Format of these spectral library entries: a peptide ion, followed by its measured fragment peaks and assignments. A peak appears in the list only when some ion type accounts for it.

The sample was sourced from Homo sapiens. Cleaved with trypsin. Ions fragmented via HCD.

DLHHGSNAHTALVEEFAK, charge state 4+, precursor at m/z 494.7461
147.113 32 y(1)
201.123 69 a(2)
218.150 38 y(2)
229.118 12 b(2)
259.090 13 internal-EE
323.813 15 b(9)+++
348.165 12 b(3)-H2O
357.496 27 b(10)+++
365.218 41 y(3)
366.176 34 b(3)
381.173 18 b(7)++
476.250 20 y(4)-H2O
485.216 36 b(9)++
526.736 54 b(10)-H2O++
535.741 44 b(10)++
562.254 84 b(11)-H2O++
571.259 96 b(11)++
605.292 40 y(5)-H2O
618.795 25 b(12)-H2O++
619.295 26 b(12)-H2O++ isotope
623.302 100 y(5)
627.801 80 b(12)++
677.335 15 b(13)++
722.371 50 y(6)
832.369 25 b(8)
835.456 28 y(7)
Confidence: confident, 99%

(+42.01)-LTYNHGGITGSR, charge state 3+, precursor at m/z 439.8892
110.071 19 imm. H
128.107 100 a(1)
136.076 13 imm. Y
158.092 5 y(1)-NH3
175.119 14 y(1)
224.114 4 internal-NH-CO
229.155 6 a(2)
237.123 19 internal-TY-CO
239.139 6 b(2)-H2O
252.109 7 internal-NH
265.119 5 internal-TY
319.172 9 y(3)
392.706 35 y(8)++
403.193 4 y(4)-NH3
449.728 10 b(8)++
522.746 9 y(10)-NH3++
531.259 5 y(10)++
533.305 4 y(5)
572.779 4 y(11)-H2O++
573.271 6 y(11)-NH3++
581.784 7 y(11)++
590.325 19 y(6)
647.347 64 y(7)
784.406 15 y(8)
898.448 11 b(8)
Confidence: confident, 99%